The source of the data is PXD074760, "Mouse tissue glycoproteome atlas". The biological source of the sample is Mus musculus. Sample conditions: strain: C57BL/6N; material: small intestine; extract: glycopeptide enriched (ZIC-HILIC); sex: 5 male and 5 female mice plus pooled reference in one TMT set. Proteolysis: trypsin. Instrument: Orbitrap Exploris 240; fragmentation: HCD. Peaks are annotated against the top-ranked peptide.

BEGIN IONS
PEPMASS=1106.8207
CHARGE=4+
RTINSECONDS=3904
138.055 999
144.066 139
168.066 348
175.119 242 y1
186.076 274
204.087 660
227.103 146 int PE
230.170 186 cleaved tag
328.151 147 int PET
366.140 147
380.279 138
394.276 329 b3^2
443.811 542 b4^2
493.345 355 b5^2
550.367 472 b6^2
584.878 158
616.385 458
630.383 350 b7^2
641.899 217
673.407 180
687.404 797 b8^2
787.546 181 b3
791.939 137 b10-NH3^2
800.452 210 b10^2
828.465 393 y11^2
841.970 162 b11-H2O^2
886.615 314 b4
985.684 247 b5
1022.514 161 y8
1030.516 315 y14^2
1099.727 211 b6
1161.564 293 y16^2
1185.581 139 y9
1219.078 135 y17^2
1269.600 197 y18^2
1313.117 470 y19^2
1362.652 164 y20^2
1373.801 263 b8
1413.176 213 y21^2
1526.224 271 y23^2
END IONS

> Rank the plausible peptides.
{"[TMT6plex]-K[TMT6plex]TVVVNC[Carbamidomethyl]NPETVSTDFDEC[Carbamidomethyl]DK[TMT6plex]LYFEELSLER": "high, 99%"}

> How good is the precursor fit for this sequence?
theoretical_mz=1106.8116; error=+8.2 ppm.